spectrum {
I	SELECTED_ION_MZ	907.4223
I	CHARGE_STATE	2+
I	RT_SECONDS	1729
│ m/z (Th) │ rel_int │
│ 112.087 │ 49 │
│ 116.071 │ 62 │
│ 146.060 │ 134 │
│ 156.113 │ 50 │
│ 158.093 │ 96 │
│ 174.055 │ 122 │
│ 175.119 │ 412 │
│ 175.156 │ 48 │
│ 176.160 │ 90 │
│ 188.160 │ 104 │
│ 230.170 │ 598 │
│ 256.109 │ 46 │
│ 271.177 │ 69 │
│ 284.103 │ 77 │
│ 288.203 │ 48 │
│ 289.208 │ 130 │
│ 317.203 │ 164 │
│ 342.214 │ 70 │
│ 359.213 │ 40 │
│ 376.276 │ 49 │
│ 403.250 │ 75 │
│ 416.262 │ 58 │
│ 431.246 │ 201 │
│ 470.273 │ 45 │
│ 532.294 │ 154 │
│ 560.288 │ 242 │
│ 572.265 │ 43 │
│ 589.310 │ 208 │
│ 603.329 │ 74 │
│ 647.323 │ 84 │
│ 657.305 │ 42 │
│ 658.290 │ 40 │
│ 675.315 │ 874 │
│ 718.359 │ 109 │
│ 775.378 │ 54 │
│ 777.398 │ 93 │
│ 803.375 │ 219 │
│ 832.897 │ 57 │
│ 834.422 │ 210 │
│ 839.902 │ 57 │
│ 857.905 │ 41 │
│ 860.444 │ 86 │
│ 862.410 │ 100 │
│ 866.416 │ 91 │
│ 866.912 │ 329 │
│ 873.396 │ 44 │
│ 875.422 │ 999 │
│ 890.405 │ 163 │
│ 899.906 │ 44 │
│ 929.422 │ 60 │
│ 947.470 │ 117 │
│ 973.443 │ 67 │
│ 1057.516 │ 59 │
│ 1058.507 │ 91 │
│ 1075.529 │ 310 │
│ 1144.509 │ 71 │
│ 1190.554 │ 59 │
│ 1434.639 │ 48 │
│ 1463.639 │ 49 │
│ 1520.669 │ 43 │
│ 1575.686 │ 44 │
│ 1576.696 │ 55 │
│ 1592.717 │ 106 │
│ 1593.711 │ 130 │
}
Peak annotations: 175.12 -> y1+, 288.20 -> y2+, 416.26 -> y3+, 777.40 -> y6+, 317.20 -> b1+, 431.25 -> b2+, 560.29 -> b3+, 675.32 -> b4+, 803.38 -> b5+, 890.41 -> b6+, 158.09 -> y1-NH3+, 271.18 -> y2-NH3+, 589.31 -> y4-NH3+, 860.44 -> y7-CH4SO+, 947.47 -> y8-CH4SO+, 1075.53 -> y9-CH4SO+, 1190.55 -> y10-CH4SO+, 657.31 -> b4-H2O+, 658.29 -> b4-NH3+, 973.44 -> b7-CH4SO+, 1144.51 -> b9-CH4SO+, 289.21 -> a1+, 403.25 -> a2+, 532.29 -> a3+, 647.32 -> a4+, 775.38 -> a5+, 862.41 -> a6+, 875.42 -> parent-CH4SO++, 112.09 -> imm R-NH3, 230.17 -> cleaved tag
Top candidate: (tmt)-SNEDQSM(ox)GNW(kyn)QIR (0.90)
Modified residues: a TMT 6/10/11-plex tag on the N-terminus, oxidation on M7 and oxidation to kynurenine on W10
Elemental formula: C70[13C]4H117N22[15N]O28S
Theoretical neutral mass: 1812.8264 Da
Cleavages seen: 10 of 12
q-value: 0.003
Residues the ladder does not order: G8-W10

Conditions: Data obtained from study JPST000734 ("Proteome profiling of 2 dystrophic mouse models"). This one is from Mus musculus. Recorded for this sample: strain: C57BL/6 background; material: tibialis anterior muscle; health: mixed: healthy and Duchenne muscular dystrophy models; time: 16 weeks of age; multiplexed genotypes: wild type, mdx, mdx52 (3 mice each); fraction: IEF fraction 32. The peptides come from proteins digested with trypsin. Acquired on Q Exactive with HCD.